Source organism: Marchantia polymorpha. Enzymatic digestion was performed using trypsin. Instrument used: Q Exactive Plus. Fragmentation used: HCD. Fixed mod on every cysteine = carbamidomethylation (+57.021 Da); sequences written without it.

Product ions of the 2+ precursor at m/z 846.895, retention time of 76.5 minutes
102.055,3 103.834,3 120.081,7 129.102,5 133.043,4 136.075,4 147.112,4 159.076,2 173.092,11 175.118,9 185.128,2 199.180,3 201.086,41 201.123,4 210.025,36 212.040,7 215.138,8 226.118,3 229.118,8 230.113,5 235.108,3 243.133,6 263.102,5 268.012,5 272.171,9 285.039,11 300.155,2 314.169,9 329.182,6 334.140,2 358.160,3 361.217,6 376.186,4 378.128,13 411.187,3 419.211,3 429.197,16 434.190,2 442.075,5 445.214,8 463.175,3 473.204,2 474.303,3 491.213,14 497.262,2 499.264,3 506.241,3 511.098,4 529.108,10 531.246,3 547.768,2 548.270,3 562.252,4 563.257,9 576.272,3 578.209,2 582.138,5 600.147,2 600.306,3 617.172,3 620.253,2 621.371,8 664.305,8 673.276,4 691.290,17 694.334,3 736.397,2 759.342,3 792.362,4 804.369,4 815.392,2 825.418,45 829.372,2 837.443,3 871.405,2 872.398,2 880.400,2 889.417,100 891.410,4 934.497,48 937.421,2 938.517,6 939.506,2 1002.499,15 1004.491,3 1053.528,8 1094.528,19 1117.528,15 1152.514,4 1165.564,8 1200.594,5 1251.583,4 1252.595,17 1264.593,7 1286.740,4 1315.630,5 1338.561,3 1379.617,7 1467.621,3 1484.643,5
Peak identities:
mz,ion
175.12,y1 +R
272.17,y2 +P
419.21,y3 +M(+15.99)
506.24,y4 +S
563.26,y5 +G
664.31,y6 +T
792.36,y7 +Q
889.42,y8 +P
445.21,y8^2+
1002.50,y9 +L
1117.53,y10 +D
1264.59,y11 +F
1379.62,y12 +D
201.09,b2 +AE
314.17,b3 +I
429.20,b4 +D
576.27,b5 +F
691.29,b6 +D
804.37,b7 +L
499.26,y5-64
600.31,y6-64
825.42,y8-64
871.41,y8-18
872.40,y8-17
1053.53,y10-64
1200.59,y11-64
1315.63,y12-64
411.19,b4-18
673.28,b6-18
173.09,a2
548.27,a5
201.12,internal ID-28
215.14,internal EI-28
226.12,internal PQ
229.12,internal ID
235.11,internal DF-28
243.13,internal EI
263.10,internal DF
358.16,internal EID
376.19,internal IDF
378.13,internal DFD
491.21,internal IDFD
102.06,immonium E
120.08,immonium F
Top candidate: AEIDFDLPQTGSM(+15.99)PR (prob. 99%)
Modifications: oxidation on M13 | Calculated monoisotopic mass: 1691.7825 Da | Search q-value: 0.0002 | Species: Marchantia polymorpha | Observed mass: 1691.775 Da | Order not fixed by the main ion series: A1-E2
Probable second peptide in the scan: SAAVIVDVGGEPGYAMR/2 at m/z 846.43, with b2 159.08, b3 230.11, b4 329.18, y6 694.33, y8 880.40, y9 937.42